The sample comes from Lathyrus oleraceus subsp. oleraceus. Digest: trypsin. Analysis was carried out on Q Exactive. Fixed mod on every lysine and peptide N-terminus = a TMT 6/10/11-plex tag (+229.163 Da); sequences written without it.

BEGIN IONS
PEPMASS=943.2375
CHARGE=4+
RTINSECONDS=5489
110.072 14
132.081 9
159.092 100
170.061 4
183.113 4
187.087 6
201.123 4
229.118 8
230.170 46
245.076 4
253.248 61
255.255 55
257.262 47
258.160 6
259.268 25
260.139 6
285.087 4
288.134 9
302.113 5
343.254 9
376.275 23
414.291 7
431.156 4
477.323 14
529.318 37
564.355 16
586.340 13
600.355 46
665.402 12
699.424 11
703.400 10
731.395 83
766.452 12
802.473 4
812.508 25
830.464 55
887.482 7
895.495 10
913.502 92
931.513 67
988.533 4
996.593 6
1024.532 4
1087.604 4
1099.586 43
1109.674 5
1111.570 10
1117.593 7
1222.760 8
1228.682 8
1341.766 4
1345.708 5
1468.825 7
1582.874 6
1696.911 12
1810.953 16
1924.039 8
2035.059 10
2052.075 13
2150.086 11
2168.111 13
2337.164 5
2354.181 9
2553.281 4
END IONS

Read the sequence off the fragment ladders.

A precursor at m/z 943.2375 with charge 4+ means a neutral mass of 3768.921 Da.

In the y series, reading runs from the C-terminus and begins at water plus a proton (19.018):
y1 376.275: +357.257 = K(+229.16)
y2 477.323: +101.048 = T
y3 564.355: +87.032 = S
y4 665.402: +101.047 = T
y5 766.452: +101.050 = T
y6 895.495: +129.043 = E
y7 1024.532: +129.037 = E
y8 1111.570: +87.038 = S
y9 1468.825: +357.255 = K(+229.16)
y10 1582.874: +114.049 = N
y11 1696.911: +114.037 = N
y12 1810.953: +114.042 = N
y13 1924.039: +113.086 = L/I
y15 2168.111: +244.072 = a mass that would fit D + E, or M(+15.99) + P
y16 2354.181: +186.070 = W
Mass difference, last y ion to MH+: 1415.75 = a gap, not read here

From the N-terminus, the b series, with one proton (1.007) as its origin:
b1 343.254: +342.247 = L/I with the terminal +229.16
b2 414.291: +71.037 = A
b3 529.318: +115.027 = D
b4 600.355: +71.037 = A
b5 731.395: +131.040 = M
b6 830.464: +99.069 = V
b7 931.513: +101.049 = T
b8 1117.593: +186.080 = W
b10 1345.708: +228.115 = a mass that would fit D + L/I, or E + V

b 1345.708 plus y 2354.181 differs from the neutral mass plus two protons by 71.05 = A

Sequence with mass gaps: LADAMVTW<228.115>AW<244.072>LNNNKSEETTSTK. Mass does not tell L from I, so L stands for either.

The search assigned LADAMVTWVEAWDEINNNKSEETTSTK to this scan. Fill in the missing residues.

Gap 228.115 -> VE (228.111)
Gap 244.072 -> DE (244.070)
Calculated mass 3768.913 Da; observed 3768.921 Da.

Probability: 99%
Annotated peaks:
  159.092 imm W
  183.113 internal VT-H2O
  201.123 internal VT
  229.118 internal VE
  230.170 intact tag
  245.076 internal DE
  260.139 internal TW-CO
  288.134 internal TW
  302.113 internal WD
  343.254 b(1)
  376.275 y(1)
  414.291 b(2)
  431.156 internal WDE
  477.323 y(2)
  529.318 b(3)
  564.355 y(3)
  600.355 b(4)
  665.402 y(4)
  703.400 a(5)
  731.395 b(5)
  766.452 y(5)
  802.473 a(6)
  830.464 b(6)
  895.495 y(6)
  913.502 b(7)-H2O
  931.513 b(7)
  1024.532 y(7)
  1099.586 b(8)-H2O
  1111.570 y(8)
  1117.593 b(8)
  1345.708 b(10)
  1468.825 y(9)
  1582.874 y(10)
  1696.911 y(11)
  1810.953 y(12)
  1924.039 y(13)
  2035.059 y(14)-H2O
  2150.086 y(15)-H2O
  2168.111 y(15)
  2337.164 y(16)-NH3
  2354.181 y(16)
Probably mixed in: LQDILPSIIHQLGPDNLENLK, 3+, precursor 943.55. Ions: b(3) 586.340, b(4) 699.424, b(5) 812.508, b(7) 996.593, b(8) 1109.674, b(9) 1222.760, y(10) 1341.766